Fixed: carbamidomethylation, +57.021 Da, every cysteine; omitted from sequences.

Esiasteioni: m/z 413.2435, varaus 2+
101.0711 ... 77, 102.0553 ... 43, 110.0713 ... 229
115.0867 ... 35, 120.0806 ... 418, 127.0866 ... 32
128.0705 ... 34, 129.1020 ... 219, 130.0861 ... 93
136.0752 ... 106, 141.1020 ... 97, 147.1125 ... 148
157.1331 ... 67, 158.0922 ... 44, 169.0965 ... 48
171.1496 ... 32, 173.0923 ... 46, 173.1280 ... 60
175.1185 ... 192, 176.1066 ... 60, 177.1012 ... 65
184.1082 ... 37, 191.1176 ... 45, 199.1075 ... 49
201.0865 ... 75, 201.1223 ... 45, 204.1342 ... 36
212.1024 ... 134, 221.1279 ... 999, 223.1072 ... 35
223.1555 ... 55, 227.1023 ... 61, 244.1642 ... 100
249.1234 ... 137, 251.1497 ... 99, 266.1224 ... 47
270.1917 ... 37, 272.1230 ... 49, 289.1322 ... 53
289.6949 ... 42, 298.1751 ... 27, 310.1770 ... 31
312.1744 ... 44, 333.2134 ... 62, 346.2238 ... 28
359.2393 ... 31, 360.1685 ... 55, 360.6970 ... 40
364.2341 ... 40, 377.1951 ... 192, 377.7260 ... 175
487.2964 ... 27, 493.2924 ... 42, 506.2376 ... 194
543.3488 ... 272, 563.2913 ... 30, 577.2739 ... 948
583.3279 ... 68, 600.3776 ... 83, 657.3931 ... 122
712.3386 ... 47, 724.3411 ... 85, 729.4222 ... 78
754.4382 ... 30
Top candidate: APNPLSVK 99%
Formula: C37H64N10O11 | Monoisotopic mass: 824.4756 Da | Measured neutral mass: 824.472 Da | Order not fixed by the main ion series: P4-L5, S6-V7
Fragment annotation:
101.0711 ... 77 unassigned, 102.0553 ... 43 unassigned, 110.0713 ... 229 unassigned
115.0867 ... 35 unassigned, 120.0806 ... 418 unassigned, 127.0866 ... 32 unassigned
128.0705 ... 34 unassigned, 129.1020 ... 219 y1-H2O+, 130.0861 ... 93 y1-NH3+
136.0752 ... 106 unassigned, 141.1020 ... 97 a2+, 147.1125 ... 148 y1+
157.1331 ... 67 unassigned, 158.0922 ... 44 unassigned, 169.0965 ... 48 b2+
171.1496 ... 32 unassigned, 173.0923 ... 46 unassigned, 173.1280 ... 60 unassigned
175.1185 ... 192 unassigned, 176.1066 ... 60 unassigned, 177.1012 ... 65 unassigned
184.1082 ... 37 unassigned, 191.1176 ... 45 unassigned, 199.1075 ... 49 unassigned
201.0865 ... 75 unassigned, 201.1223 ... 45 unassigned, 204.1342 ... 36 unassigned
212.1024 ... 134 unassigned, 221.1279 ... 999 unassigned, 223.1072 ... 35 unassigned
223.1555 ... 55 unassigned, 227.1023 ... 61 unassigned, 244.1642 ... 100 unassigned
249.1234 ... 137 unassigned, 251.1497 ... 99 unassigned, 266.1224 ... 47 unassigned
270.1917 ... 37 unassigned, 272.1230 ... 49 unassigned, 289.1322 ... 53 unassigned
289.6949 ... 42 unassigned, 298.1751 ... 27 unassigned, 310.1770 ... 31 unassigned
312.1744 ... 44 unassigned, 333.2134 ... 62 y3+, 346.2238 ... 28 unassigned
359.2393 ... 31 unassigned, 360.1685 ... 55 unassigned, 360.6970 ... 40 unassigned
364.2341 ... 40 unassigned, 377.1951 ... 192 unassigned, 377.7260 ... 175 y7++
487.2964 ... 27 unassigned, 493.2924 ... 42 unassigned, 506.2376 ... 194 unassigned
543.3488 ... 272 y5+, 563.2913 ... 30 unassigned, 577.2739 ... 948 unassigned
583.3279 ... 68 unassigned, 600.3776 ... 83 unassigned, 657.3931 ... 122 y6+
712.3386 ... 47 unassigned, 724.3411 ... 85 unassigned, 729.4222 ... 78 unassigned
754.4382 ... 30 y7+

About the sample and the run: The digestion used trypsin. These are HCD spectra.